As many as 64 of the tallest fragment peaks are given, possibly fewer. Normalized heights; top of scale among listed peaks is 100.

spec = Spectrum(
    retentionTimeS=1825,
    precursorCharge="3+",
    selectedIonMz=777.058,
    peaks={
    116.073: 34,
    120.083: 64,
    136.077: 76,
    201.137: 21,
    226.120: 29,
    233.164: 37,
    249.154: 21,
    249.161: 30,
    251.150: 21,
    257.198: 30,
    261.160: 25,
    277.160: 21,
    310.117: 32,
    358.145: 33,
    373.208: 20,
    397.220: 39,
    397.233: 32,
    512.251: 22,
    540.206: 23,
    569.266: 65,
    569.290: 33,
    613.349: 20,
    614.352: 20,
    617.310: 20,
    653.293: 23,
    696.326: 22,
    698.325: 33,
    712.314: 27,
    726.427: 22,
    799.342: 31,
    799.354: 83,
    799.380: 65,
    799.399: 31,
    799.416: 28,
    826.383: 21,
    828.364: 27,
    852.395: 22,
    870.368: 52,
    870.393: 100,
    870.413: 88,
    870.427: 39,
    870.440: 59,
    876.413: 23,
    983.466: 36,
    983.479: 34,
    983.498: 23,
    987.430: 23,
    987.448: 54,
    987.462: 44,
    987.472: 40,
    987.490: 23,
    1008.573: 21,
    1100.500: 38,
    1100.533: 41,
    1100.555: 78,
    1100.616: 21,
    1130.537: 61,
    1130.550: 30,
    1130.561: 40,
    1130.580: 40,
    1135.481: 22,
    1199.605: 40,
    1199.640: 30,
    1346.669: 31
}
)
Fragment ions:
y3 +HLQ: 397.220
y4 +D: 512.251
y5 +G: 569.266
y7 +TE: 799.354
y8 +A: 870.393
y9 +L: 983.479
y10 +F: 1130.550
b9: 987.462
b10 +L: 1100.533
b11 +V: 1199.605
b12 +F: 1346.669
y8-H2O: 852.395
imm(F): 120.083
Rank 1: LKEMDNAGQLVFLATEGDHLQ, probability 90%
Modifications: none
Formula: C101H161N27O34S
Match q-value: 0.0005
From protein: Palmitoyl-protein thioesterase 1 (PPT1, P50897)
Protein positions: 271-291
Measured neutral mass: 2328.152 Da

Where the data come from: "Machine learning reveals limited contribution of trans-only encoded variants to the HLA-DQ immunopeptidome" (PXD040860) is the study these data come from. The biological material was derived from Homo sapiens. The samples were not digested with a protease. Run on TripleTOF 5600.